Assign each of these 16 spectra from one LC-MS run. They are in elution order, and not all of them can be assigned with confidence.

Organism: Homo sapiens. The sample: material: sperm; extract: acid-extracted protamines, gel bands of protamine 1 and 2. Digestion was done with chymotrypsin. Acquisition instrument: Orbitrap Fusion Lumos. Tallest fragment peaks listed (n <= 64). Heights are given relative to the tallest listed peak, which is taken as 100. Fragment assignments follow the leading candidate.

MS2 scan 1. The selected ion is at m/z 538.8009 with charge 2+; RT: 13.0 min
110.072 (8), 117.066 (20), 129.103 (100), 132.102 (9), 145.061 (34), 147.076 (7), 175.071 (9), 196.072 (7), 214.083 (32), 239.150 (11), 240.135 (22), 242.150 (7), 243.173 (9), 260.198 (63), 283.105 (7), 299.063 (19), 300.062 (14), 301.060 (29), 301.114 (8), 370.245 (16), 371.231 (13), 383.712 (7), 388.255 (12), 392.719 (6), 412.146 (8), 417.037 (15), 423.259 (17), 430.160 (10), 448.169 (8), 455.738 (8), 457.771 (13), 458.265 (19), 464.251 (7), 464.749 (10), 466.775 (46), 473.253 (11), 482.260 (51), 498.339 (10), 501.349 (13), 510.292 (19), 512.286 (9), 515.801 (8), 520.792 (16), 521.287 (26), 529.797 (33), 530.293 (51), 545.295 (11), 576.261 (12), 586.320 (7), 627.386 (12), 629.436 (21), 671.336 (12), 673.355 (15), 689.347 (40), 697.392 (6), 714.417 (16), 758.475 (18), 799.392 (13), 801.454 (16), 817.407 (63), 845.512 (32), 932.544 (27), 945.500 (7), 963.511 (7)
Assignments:
132.102 y(1)
260.198 y(2)
388.255 y(3)
629.436 y(5)
758.475 y(6)
845.512 y(7)
423.259 y(7)^2+
932.544 y(8)
466.775 y(8)^2+
510.292 y(9)^2+
145.061 b(2)
448.169 b(5)
576.261 b(6)
689.347 b(7)
817.407 b(8)
945.500 b(9)
473.253 b(9)^2+
243.173 y(2)-NH3
370.245 y(3)-H2O
371.231 y(3)-NH3
457.771 y(8)-H2O^2+
458.265 y(8)-NH3^2+
214.083 b(3)-H2O
301.114 b(4)-H2O
430.160 b(5)-H2O
671.336 b(7)-H2O
799.392 b(8)-H2O
464.251 b(9)-H2O^2+
117.066 a(2)
529.797 prec-H2O^2+
530.293 prec-NH3^2+
147.076 int. SS-CO
175.071 int. SS
242.150 int. IQ
498.339 int. KIQK
Suggested sequence: GSSSEKIQKL
Certainty: 99%
Alternatives: none close

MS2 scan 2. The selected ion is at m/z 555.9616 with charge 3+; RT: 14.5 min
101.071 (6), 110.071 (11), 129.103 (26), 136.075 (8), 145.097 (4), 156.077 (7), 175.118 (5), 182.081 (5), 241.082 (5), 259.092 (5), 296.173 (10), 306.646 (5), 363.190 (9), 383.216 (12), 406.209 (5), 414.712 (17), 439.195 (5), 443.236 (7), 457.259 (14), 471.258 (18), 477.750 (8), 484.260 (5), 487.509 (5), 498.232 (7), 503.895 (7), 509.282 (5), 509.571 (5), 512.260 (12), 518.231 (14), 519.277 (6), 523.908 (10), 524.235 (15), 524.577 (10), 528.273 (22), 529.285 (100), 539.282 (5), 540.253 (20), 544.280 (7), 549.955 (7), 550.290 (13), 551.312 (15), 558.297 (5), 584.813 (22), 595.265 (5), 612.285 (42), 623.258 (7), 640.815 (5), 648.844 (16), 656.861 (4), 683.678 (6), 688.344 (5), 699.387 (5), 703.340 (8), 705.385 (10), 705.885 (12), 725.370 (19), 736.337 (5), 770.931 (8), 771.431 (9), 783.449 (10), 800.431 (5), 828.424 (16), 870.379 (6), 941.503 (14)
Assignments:
175.118 y(1)
383.216 y(3)
498.232 y(4)
612.285 y(5)
306.646 y(5)^2+
725.370 y(6)
363.190 y(6)^2+
484.260 y(8)^2+
640.815 y(11)^2+
699.387 b(6)
828.424 b(7)
414.712 b(7)^2+
941.503 b(8)
471.258 b(8)^2+
584.813 b(10)^2+
595.265 y(5)-NH3
540.253 y(9)-NH3^2+
519.277 b(9)-NH3^2+
800.431 a(7)
549.955 prec-H2O^3+
550.290 prec-NH3^3+
110.071 H immonium
Suggested sequence: KRTSPEELLNDHAR
Certainty: 99%
Alternatives: none close

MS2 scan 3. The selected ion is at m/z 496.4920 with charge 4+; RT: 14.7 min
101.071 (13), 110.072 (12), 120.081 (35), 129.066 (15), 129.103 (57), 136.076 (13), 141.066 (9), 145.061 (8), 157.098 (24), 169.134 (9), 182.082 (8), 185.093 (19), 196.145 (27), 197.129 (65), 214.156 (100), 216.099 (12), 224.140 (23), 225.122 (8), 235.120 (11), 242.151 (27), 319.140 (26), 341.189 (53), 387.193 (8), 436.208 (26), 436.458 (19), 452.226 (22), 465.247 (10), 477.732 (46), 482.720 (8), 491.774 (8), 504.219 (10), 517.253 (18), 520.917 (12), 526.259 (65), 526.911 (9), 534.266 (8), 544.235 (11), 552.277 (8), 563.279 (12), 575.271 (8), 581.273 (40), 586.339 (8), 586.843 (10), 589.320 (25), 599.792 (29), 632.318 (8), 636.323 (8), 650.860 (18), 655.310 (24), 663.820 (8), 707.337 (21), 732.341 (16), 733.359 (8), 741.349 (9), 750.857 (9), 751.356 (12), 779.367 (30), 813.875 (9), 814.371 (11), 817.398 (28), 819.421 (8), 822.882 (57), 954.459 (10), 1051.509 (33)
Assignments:
182.082 y(1)
319.140 y(2)
504.219 y(4)
632.318 y(5)
817.398 y(7)
954.459 y(8)
477.732 y(8)^2+
1051.509 y(9)
526.259 y(9)^2+
599.792 y(10)^2+
663.820 y(11)^2+
707.337 y(12)^2+
750.857 y(13)^2+
779.367 y(14)^2+
822.882 y(15)^2+
581.273 y(16)^3+
436.208 y(16)^4+
242.151 b(2)
655.310 y(11)-NH3^2+
813.875 y(15)-H2O^2+
814.371 y(15)-NH3^2+
224.140 b(2)-H2O
225.122 b(2)-NH3
465.247 b(5)-H2O
552.277 b(6)-H2O
575.271 b(11)-NH3^2+
101.071 a(1)
214.156 a(2)
145.061 int. SG
157.098 int. PS-CO
185.093 int. PS
216.099 int. SQ
235.120 int. PH
544.235 int. PSGSSQ
110.072 H immonium
120.081 F immonium
136.076 Y immonium
436.458 y(16)^4+ isotope
751.356 y(13)^2+ isotope
Suggested sequence: QLPSGSSQFPHGQKGQHY
Certainty: 99%
Alternatives: none close

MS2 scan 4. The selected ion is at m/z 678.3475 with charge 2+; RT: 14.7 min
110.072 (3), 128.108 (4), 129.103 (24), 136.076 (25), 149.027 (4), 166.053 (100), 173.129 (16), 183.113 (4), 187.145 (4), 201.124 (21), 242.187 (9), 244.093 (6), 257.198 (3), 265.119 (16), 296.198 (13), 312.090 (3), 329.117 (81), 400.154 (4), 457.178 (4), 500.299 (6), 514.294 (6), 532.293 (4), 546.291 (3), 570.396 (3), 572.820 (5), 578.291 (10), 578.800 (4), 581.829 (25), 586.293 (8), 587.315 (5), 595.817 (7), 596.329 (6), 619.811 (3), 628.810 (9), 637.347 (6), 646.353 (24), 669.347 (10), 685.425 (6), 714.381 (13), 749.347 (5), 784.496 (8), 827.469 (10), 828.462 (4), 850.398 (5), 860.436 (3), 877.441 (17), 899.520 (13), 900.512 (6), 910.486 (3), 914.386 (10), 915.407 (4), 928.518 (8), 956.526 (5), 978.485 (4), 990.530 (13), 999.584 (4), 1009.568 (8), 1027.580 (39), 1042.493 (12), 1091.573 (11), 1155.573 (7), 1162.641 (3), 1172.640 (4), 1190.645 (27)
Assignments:
166.053 y(1)
329.117 y(2)
400.154 y(3)
457.178 y(4)
914.386 y(8)
1042.493 y(9)
1155.573 y(10)
578.291 y(10)^2+
628.810 y(11)^2+
201.124 b(2)
570.396 b(5)
685.425 b(6)
784.496 b(7)
899.520 b(8)
1027.580 b(10)
514.294 b(10)^2+
1190.645 b(11)
265.119 y(2)-CH4SO
850.398 y(8)-CH4SO
978.485 y(9)-CH4SO
1091.573 y(10)-CH4SO
546.291 y(10)-CH4SO^2+
619.811 y(11)-H2O^2+
183.113 b(2)-H2O
296.198 b(3)-H2O
1009.568 b(10)-H2O
1172.640 b(11)-H2O
587.315 b(11)-NH3^2+
173.129 a(2)
999.584 a(10)
1162.641 a(11)
646.353 prec-CH4SO^2+
669.347 prec-H2O^2+
242.187 int. IK
244.093 int. DGA
257.198 int. KK
136.076 Y immonium
Suggested sequence: VTIKKDVDGAYM(+15.99)
Certainty: 99%
Alternatives: none close

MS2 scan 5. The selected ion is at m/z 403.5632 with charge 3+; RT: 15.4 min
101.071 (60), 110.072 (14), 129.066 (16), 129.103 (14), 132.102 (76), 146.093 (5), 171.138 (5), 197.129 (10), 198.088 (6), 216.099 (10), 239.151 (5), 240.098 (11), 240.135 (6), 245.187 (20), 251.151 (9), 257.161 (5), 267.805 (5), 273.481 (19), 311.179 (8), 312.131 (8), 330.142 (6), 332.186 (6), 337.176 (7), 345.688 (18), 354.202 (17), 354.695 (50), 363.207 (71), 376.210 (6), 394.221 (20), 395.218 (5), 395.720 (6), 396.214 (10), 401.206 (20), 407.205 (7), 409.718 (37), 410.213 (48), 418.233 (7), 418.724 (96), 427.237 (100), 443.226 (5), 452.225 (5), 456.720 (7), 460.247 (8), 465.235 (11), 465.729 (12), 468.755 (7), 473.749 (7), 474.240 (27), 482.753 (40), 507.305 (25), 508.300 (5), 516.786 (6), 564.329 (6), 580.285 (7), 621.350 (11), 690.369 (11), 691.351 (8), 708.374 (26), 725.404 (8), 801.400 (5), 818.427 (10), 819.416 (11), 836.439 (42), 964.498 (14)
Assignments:
132.102 y(1)
245.187 y(2)
257.161 b(2)
394.221 b(3)
507.305 b(4)
564.329 b(5)
621.350 b(6)
311.179 b(6)^2+
708.374 b(7)
354.695 b(7)^2+
836.439 b(8)
418.724 b(8)^2+
964.498 b(9)
482.753 b(9)^2+
239.151 b(2)-H2O
240.135 b(2)-NH3
376.210 b(3)-H2O
690.369 b(7)-H2O
691.351 b(7)-NH3
345.688 b(7)-H2O^2+
818.427 b(8)-H2O
819.416 b(8)-NH3
409.718 b(8)-H2O^2+
410.213 b(8)-NH3^2+
473.749 b(9)-H2O^2+
474.240 b(9)-NH3^2+
198.088 int. SQ-H2O
216.099 int. SQ
251.151 int. HL
330.142 int. GGSQ
101.071 Q immonium
110.072 H immonium
Suggested sequence: KQHLGGSQQLL
Certainty: 99%
Alternatives: none close

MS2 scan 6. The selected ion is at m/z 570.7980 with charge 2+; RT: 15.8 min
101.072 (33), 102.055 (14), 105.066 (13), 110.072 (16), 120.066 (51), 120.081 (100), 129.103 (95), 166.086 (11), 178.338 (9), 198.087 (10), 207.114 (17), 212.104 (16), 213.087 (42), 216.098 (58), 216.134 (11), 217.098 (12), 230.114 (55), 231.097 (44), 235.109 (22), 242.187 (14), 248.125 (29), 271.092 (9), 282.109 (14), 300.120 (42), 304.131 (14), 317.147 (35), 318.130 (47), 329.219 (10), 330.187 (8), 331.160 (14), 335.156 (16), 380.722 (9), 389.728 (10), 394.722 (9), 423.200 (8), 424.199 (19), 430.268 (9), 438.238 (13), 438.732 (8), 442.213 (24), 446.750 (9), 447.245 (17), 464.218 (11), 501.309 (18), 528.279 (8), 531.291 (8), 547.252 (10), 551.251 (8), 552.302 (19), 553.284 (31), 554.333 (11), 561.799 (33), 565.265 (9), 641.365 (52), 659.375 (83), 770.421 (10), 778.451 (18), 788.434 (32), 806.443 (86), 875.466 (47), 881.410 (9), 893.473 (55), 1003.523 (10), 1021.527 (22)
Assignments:
120.066 y(1)
248.125 y(2)
335.156 y(3)
242.187 b(2)
329.219 b(3)
430.268 b(4)
501.309 b(5)
659.375 b(7)
330.187 b(7)^2+
806.443 b(8)
893.473 b(9)
447.245 b(9)^2+
1021.527 b(10)
102.055 y(1)-H2O
230.114 y(2)-H2O
231.097 y(2)-NH3
317.147 y(3)-H2O
318.130 y(3)-NH3
464.218 y(4)-H2O
551.251 y(5)-H2O
881.410 y(9)-H2O
554.333 b(6)-H2O
641.365 b(7)-H2O
788.434 b(8)-H2O
394.722 b(8)-H2O^2+
875.466 b(9)-H2O
438.238 b(9)-H2O^2+
438.732 b(9)-NH3^2+
1003.523 b(10)-H2O
778.451 a(8)
561.799 prec-H2O^2+
198.087 int. SQ-H2O
207.114 int. SF-CO
216.098 int. SQ
217.098 int. SF-H2O
235.109 int. SF
331.160 int. STAA
101.072 Q immonium
120.081 F immonium
Suggested sequence: KLSTAASFSQT
Certainty: 99%
Alternatives: none close

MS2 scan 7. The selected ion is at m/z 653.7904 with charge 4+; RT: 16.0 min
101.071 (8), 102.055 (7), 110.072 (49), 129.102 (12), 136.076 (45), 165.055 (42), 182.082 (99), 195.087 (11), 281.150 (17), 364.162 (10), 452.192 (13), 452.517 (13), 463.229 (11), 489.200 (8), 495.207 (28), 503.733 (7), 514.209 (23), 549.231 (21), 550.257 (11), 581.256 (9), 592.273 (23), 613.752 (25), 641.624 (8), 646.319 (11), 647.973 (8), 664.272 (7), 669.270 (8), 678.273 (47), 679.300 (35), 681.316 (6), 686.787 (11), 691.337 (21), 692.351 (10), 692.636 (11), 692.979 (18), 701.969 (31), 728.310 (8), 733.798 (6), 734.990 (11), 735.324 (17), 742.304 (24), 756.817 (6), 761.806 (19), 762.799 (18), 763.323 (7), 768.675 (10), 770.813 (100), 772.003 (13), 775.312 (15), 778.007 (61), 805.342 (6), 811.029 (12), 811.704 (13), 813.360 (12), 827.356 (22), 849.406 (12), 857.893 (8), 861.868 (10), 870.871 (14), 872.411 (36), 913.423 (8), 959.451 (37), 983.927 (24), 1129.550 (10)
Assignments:
182.082 y(1)
281.150 y(2)
646.319 y(5)
872.411 y(7)
959.451 y(8)
1129.550 y(10)
195.087 b(2)
452.192 b(4)
775.312 b(7)
549.231 b(10)^2+
613.752 b(11)^2+
678.273 b(12)^2+
452.517 b(12)^3+
742.304 b(13)^2+
495.207 b(13)^3+
770.813 b(14)^2+
514.209 b(14)^3+
827.356 b(15)^2+
870.871 b(16)^2+
983.927 b(18)^2+
701.969 b(19)^3+
734.990 b(20)^3+
778.007 b(21)^3+
811.029 b(22)^3+
669.270 b(12)-H2O^2+
761.806 b(14)-H2O^2+
861.868 b(16)-H2O^2+
364.162 int. PEH
463.229 int. PEHV
592.273 int. PEHVE
101.071 Q immonium
102.055 E immonium
110.072 H immonium
136.076 Y immonium
735.324 b(20)^3+ isotope
Suggested sequence: HGQEQ(+0.98)GHHGQEEQGLSPEHVEVY
Certainty: 80%
Alternatives: HGQEQGHHGQ(+0.98)EEQGLSPEHVEVY 5%; HGQ(+0.98)EQGHHGQEEQGLSPEHVEVY 5%

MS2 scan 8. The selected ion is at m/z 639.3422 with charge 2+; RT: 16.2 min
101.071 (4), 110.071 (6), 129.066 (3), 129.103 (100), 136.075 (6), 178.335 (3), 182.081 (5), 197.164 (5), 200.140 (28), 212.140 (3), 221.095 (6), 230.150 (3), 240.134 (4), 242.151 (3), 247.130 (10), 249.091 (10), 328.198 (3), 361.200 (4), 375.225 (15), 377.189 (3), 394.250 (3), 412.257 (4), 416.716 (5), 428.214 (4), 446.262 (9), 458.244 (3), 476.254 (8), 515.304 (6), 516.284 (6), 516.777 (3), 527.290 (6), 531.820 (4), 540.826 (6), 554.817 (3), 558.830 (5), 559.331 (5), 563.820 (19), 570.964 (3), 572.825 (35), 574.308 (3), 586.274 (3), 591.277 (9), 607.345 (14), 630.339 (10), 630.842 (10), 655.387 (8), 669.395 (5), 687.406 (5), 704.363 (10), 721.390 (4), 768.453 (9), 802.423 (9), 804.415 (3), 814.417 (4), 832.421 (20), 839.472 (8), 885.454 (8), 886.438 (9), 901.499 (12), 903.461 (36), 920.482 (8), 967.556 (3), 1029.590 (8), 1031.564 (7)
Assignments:
247.130 y(2)
375.225 y(3)
446.262 y(4)
687.406 y(6)
802.423 y(7)
901.499 y(8)
1029.590 y(9)
515.304 y(9)^2+
249.091 b(2)
377.189 b(3)
476.254 b(4)
591.277 b(5)
704.363 b(6)
832.421 b(7)
416.716 b(7)^2+
903.461 b(8)
1031.564 b(9)
516.284 b(9)^2+
572.825 b(10)^2+
669.395 y(6)-H2O
412.257 b(4)-CH4SO
458.244 b(4)-H2O
814.417 b(7)-H2O
885.454 b(8)-H2O
886.438 b(8)-NH3
967.556 b(9)-CH4SO
563.820 b(10)-H2O^2+
221.095 a(2)
607.345 prec-CH4SO^2+
630.339 prec-H2O^2+
200.140 int. AK
212.140 int. TK-H2O
230.150 int. TK
242.151 int. LQ
328.198 int. QAK
428.214 int. DLQA
101.071 Q immonium
630.842 prec-H2O^2+ isotope
Suggested sequence: M(+15.99)TKVDLQAKLD
Certainty: 99%
Alternatives: none close

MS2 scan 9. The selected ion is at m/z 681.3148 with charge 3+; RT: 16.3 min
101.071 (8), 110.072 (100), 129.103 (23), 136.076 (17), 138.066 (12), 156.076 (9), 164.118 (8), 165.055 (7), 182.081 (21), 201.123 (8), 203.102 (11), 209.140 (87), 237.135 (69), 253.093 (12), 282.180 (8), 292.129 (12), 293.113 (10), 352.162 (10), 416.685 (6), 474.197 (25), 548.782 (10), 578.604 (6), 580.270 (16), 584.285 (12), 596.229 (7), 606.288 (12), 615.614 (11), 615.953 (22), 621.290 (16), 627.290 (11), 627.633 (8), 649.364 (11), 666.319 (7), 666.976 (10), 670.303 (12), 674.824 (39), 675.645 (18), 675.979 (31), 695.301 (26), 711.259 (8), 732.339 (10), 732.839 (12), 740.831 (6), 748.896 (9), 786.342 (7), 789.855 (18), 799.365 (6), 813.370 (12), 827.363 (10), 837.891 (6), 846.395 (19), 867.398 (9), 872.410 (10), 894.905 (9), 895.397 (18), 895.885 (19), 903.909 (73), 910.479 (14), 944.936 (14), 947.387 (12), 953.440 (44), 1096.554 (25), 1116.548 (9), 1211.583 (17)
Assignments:
182.081 y(1)
910.479 y(7)
1096.554 y(8)
548.782 y(8)^2+
1211.583 y(9)
674.824 y(10)^2+
732.339 y(11)^2+
237.135 b(2)
352.162 b(3)
292.129 y(2)-H2O
293.113 y(2)-NH3
894.905 y(14)-NH3^2+
813.370 b(7)-H2O
209.140 a(2)
675.645 prec-NH3^3+
253.093 int. DH
101.071 Q immonium
110.072 H immonium
136.076 Y immonium
675.979 prec-NH3^3+ isotope
732.839 y(11)^2+ isotope
Suggested sequence: HVDINDHDWTRKSQQY
Certainty: 90%
Alternatives: none close

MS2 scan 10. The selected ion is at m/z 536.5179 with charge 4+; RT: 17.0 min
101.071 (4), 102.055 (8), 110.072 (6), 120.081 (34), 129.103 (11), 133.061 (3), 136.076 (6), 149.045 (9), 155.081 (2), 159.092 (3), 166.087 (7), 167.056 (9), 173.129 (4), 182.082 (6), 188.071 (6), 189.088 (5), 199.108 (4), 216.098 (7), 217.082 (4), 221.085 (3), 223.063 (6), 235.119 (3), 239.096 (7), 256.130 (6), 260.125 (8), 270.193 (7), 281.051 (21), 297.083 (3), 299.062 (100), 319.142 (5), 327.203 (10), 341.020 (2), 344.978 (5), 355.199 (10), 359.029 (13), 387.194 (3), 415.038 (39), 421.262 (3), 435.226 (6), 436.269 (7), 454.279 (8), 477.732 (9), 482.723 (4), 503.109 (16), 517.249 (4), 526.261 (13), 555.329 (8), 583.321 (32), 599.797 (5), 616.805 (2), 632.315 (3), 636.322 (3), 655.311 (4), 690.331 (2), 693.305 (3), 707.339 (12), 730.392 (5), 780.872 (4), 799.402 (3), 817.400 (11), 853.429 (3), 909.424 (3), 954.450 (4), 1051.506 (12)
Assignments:
182.082 y(1)
319.142 y(2)
632.315 y(5)
817.400 y(7)
954.450 y(8)
477.732 y(8)^2+
1051.506 y(9)
526.261 y(9)^2+
599.797 y(10)^2+
707.339 y(12)^2+
780.872 y(13)^2+
270.193 b(2)
454.279 b(4)
583.321 b(5)
730.392 b(6)
436.269 b(4)-H2O
799.402 b(7)-H2O
555.329 a(5)
101.071 Q immonium
102.055 E immonium
110.072 H immonium
120.081 F immonium
136.076 Y immonium
Suggested sequence: RLPSEFSQFPHGQKGQHY
Certainty: 99%
Alternatives: none close

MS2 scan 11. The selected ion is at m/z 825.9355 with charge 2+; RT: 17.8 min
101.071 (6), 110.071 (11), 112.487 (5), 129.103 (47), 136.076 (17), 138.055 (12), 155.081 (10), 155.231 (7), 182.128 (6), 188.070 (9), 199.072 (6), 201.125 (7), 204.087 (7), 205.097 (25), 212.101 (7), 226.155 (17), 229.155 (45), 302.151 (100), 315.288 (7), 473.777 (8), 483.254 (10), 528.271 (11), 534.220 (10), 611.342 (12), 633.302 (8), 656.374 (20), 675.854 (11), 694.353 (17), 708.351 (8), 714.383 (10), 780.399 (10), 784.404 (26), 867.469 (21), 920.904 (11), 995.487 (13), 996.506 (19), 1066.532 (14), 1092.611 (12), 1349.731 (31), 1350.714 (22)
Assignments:
205.097 y(1)
302.151 y(2)
784.404 y(6)
995.487 y(8)
1066.532 y(9)
656.374 b(6)
867.469 b(8)
1092.611 b(10)
1349.731 b(12)
226.155 int. PK
483.254 int. PKQE
694.353 int. PNPKQE
101.071 Q immonium
Suggested sequence: KSQIQAPNPKQEPW
Certainty: 90%
Alternatives: none close

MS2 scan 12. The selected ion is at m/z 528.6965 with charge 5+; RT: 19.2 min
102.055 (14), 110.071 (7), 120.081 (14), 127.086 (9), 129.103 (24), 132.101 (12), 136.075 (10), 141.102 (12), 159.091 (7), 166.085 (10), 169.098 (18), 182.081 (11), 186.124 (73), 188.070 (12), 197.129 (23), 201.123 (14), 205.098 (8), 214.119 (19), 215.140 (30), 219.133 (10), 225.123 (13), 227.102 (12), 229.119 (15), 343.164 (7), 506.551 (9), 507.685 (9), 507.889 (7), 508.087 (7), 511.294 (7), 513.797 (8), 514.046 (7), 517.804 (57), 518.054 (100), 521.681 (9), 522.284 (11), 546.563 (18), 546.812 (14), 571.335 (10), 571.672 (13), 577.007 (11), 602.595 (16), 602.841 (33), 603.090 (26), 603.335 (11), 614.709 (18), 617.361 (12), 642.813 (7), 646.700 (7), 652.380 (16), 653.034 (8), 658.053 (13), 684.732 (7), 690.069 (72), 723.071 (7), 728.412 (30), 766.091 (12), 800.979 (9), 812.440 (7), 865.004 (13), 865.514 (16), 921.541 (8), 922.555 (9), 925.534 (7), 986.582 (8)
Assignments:
132.101 y(1)
219.133 y(2)
800.979 y(13)^2+
865.004 y(14)^2+
577.007 y(14)^3+
921.541 y(15)^2+
614.709 y(15)^3+
690.069 y(17)^3+
728.412 y(18)^3+
766.091 y(19)^3+
214.119 b(2)
343.164 b(3)
201.123 y(2)-H2O
571.335 y(5)-NH3
186.124 a(2)
102.055 E immonium
Suggested sequence: NVEIDPEIQKVKSREREQIKSL at M+1
Certainty: 90%
Alternatives: none close

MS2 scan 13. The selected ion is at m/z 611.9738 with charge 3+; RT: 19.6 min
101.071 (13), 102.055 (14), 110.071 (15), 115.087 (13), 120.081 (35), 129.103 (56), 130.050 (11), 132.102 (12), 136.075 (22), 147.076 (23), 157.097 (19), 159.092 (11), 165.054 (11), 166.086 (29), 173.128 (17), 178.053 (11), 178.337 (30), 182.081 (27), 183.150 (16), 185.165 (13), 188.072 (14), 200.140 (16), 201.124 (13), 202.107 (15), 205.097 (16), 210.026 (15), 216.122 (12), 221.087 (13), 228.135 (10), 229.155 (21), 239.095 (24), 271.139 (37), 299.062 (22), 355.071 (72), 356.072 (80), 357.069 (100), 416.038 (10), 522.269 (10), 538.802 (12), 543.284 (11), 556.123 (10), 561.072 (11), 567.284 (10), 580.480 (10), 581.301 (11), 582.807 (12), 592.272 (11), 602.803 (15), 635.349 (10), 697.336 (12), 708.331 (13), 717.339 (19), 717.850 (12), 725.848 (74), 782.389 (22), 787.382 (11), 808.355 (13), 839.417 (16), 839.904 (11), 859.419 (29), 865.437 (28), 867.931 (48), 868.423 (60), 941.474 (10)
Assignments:
166.086 y(1)
522.269 y(4)
635.349 y(5)
865.437 y(7)
582.807 y(10)^2+
697.336 y(12)^2+
725.848 y(13)^2+
782.389 y(14)^2+
839.417 y(15)^2+
157.097 b(2)
271.139 b(3)
717.339 y(13)-NH3^2+
129.103 a(2)
102.055 E immonium
120.081 F immonium
Suggested sequence: VGNLGNN(+0.98)GNKTELERAF
Certainty: 85%
Alternatives: VGNLGN(+0.98)NGNKTELERAF 10%

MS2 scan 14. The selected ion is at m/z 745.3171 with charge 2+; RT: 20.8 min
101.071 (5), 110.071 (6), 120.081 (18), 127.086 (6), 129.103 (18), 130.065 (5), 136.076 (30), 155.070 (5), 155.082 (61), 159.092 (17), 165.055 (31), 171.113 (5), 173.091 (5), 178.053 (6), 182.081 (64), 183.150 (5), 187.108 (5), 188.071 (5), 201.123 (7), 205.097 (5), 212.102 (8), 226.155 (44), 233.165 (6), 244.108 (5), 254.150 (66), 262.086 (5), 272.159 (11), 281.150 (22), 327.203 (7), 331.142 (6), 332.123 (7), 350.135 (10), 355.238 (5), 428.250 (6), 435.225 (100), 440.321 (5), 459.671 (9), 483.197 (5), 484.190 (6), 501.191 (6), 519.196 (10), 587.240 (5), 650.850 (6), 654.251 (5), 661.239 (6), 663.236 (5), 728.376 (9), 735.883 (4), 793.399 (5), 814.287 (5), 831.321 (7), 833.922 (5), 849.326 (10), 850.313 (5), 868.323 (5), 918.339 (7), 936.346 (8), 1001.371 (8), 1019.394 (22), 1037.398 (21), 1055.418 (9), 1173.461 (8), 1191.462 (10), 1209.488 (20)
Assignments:
182.081 y(1)
281.150 y(2)
435.225 y(4)
244.108 b(2)
331.142 b(3)
1055.418 b(10)
1209.488 b(12)
661.239 b(6)-H2O
849.326 b(8)-H2O
936.346 b(9)-H2O
1037.398 b(10)-H2O
254.150 int. PGV
136.076 Y immonium
159.092 W immonium
Suggested sequence: WGSSTC(+57.02)STSTPGVY
Certainty: 90%
Alternatives: none close

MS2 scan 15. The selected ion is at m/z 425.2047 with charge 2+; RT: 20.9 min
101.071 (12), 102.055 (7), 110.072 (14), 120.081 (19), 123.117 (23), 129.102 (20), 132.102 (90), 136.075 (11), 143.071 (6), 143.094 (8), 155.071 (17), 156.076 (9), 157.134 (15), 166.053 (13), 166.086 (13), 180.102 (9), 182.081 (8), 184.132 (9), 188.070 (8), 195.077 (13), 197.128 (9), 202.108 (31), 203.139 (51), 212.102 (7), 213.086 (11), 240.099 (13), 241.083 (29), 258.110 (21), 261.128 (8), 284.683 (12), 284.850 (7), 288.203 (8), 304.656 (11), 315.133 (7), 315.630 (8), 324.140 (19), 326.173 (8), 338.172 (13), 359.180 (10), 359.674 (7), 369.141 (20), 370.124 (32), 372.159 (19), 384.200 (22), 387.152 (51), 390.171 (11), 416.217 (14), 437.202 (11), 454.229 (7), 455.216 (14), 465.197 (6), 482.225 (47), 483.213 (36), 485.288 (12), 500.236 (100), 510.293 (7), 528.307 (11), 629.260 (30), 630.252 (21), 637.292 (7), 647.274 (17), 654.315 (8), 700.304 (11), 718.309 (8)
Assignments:
132.102 y(1)
203.139 y(2)
258.110 b(2)
387.152 b(3)
500.236 b(4)
647.274 b(5)
718.309 b(6)
528.307 y(5)-CH4SO
240.099 b(2)-H2O
241.083 b(2)-NH3
369.141 b(3)-H2O
370.124 b(3)-NH3
482.225 b(4)-H2O
483.213 b(4)-NH3
629.260 b(5)-H2O
630.252 b(5)-NH3
654.315 b(6)-CH4SO
700.304 b(6)-H2O
101.071 a(1)
261.128 int. LM(+15.99)
372.159 int. ELM(+15.99)-H2O
390.171 int. ELM(+15.99)
102.055 E immonium
Suggested sequence: QEELM(+15.99)AL
Certainty: 99%
Alternatives: none close

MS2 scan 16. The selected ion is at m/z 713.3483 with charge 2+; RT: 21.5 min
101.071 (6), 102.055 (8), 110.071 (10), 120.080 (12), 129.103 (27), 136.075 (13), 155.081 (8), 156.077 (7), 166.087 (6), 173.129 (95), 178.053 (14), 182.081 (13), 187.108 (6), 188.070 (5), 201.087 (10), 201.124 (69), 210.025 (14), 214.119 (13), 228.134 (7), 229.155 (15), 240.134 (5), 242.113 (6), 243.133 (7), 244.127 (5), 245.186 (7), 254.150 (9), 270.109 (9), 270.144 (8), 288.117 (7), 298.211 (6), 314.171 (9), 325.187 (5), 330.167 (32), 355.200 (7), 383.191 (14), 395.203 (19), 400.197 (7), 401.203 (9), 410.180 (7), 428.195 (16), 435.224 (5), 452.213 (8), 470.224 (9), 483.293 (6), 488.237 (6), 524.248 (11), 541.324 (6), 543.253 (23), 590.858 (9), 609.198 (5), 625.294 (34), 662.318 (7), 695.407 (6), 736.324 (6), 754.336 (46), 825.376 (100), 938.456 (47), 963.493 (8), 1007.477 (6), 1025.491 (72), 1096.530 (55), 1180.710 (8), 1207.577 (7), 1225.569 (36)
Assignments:
182.081 y(1)
395.203 y(3)
524.248 y(4)
625.294 y(5)
754.336 y(6)
825.376 y(7)
938.456 y(8)
1025.491 y(9)
1096.530 y(10)
1225.569 y(11)
201.124 b(2)
330.167 b(3)
401.203 b(4)
488.237 b(5)
736.324 y(6)-H2O
1007.477 y(9)-H2O
383.191 b(4)-H2O
470.224 b(5)-H2O
173.129 a(2)
201.087 int. EA
243.133 int. LE
270.109 int. EAS-H2O
288.117 int. EAS
314.171 int. LEA
102.055 E immonium
136.075 Y immonium
Suggested sequence: SLEASLAETEGRY
Certainty: 99%
Alternatives: none close